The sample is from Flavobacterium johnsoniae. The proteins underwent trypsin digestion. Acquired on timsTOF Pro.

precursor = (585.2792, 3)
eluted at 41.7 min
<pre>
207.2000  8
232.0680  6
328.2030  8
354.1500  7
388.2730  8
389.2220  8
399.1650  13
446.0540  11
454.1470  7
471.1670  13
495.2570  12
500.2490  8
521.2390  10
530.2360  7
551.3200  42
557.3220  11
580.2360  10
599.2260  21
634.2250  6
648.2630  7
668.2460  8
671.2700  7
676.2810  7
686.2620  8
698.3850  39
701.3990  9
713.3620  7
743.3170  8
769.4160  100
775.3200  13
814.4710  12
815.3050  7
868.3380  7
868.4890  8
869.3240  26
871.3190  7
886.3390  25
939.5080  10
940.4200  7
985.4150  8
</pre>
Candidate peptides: {"YFC[Carbamidomethyl]QSEAVAFYLQK": 0.99}
Modified residues: carbamidomethylation on C3; Chemical formula: C82H116N18O23S; Precursor error: -1.4 ppm; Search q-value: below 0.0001; Observed mass: 1752.816 Da; Residues the ladder does not order: Y1-C3, Y11-K14
Ion assignments:
471.1670	b3
495.2570	AFYL internal
551.3200	y4
599.2260	b4
668.2460	b5-H2O
686.2620	b5
698.3850	y5
769.4160	y6
815.3050	b6
868.3380	b7-H2O
868.4890	y7
869.3240	b7-NH3
886.3390	b7
985.4150	b8